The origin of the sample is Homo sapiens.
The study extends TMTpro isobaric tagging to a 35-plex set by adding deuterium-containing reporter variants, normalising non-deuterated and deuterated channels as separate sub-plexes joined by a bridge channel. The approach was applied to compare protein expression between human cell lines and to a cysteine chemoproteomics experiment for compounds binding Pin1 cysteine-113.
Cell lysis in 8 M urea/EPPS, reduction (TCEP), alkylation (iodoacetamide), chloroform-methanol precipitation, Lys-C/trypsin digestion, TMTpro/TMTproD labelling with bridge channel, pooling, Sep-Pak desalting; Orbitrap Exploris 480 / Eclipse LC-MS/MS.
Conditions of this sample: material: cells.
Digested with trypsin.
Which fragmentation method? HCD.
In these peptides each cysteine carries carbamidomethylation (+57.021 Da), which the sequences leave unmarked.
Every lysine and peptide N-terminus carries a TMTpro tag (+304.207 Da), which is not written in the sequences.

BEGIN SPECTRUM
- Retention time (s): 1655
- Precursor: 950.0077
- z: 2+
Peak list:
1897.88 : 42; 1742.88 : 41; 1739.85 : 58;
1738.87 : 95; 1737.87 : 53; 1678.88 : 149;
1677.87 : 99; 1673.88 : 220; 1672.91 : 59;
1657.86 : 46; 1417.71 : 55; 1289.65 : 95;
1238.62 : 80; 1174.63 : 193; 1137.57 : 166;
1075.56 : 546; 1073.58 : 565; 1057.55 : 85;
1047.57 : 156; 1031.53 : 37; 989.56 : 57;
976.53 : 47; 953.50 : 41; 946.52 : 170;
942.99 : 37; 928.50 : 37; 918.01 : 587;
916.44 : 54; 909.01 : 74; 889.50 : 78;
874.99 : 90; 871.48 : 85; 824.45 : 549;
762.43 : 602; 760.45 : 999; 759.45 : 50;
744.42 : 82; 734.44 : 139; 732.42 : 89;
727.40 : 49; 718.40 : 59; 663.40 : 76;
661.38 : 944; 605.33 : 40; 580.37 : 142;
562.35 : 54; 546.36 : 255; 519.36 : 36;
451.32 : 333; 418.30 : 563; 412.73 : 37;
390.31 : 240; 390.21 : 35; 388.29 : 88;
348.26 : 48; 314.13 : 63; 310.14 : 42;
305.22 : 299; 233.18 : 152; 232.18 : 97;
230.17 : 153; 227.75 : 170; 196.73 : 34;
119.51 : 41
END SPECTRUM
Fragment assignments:
mz,ion
760.45,y4-CH4SO
661.38,b3
762.43,b4
918.01,parent-CH4SO²⁺
1073.58,y7-CH4SO
418.30,b1
824.45,y4
1075.56,b7
451.32,y1
305.22,intact tag
546.36,b2
390.31,a1
1174.63,y8-CH4SO
946.52,b6
1137.57,y7
1047.57,a7
580.37,y2
734.44,a4
1289.65,y9-CH4SO
1057.55,b7-H2O
744.42,b4-H2O
1238.62,y8
889.50,y5-CH4SO
663.40,y3-CH4SO
314.13,int DTP
1417.71,y10-CH4SO
562.35,y2-H2O
727.40,y3
976.53,y6-CH4SO
953.50,y5
928.50,b6-H2O
Proposed peptides:
#1 LQDTPSEPM(ox)EK - 0.99
Formula: C69[13C]14H137N15[15N]4O28S | Calculated monoisotopic mass: 1897.9952 Da | Mass error: +3.0 ppm | Backbone bonds with an ion: 9 of 10 | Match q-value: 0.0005